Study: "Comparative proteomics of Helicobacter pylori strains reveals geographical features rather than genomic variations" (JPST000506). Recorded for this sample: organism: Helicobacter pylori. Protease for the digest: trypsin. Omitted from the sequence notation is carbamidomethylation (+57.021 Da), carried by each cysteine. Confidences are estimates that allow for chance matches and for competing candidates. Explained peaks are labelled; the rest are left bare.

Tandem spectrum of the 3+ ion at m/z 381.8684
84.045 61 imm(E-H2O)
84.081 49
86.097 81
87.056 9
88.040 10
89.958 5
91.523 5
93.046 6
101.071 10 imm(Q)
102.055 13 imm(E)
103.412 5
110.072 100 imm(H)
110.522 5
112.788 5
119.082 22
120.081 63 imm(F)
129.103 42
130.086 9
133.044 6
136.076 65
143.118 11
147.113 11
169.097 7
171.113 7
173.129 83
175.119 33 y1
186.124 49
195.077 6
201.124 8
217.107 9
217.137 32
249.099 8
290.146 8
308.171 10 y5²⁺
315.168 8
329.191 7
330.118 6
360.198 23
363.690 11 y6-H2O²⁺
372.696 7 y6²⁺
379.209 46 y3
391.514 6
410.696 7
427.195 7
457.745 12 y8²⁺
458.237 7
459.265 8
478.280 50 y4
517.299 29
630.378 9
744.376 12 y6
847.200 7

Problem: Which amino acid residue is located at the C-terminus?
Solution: Arginine (R).

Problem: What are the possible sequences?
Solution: TQAVEHVGFR
Est. probability: 0.99

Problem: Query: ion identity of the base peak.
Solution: For m/z 110.072, the assignment is imm(H): the immonium ion of histidine.

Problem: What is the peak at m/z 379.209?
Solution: The peak at m/z 379.209 belongs to y3, i.e. the last 3 residues (GFR), charge 1+.

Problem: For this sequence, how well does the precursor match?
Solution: Error in ppm: +0.1 (calculated m/z 381.8684).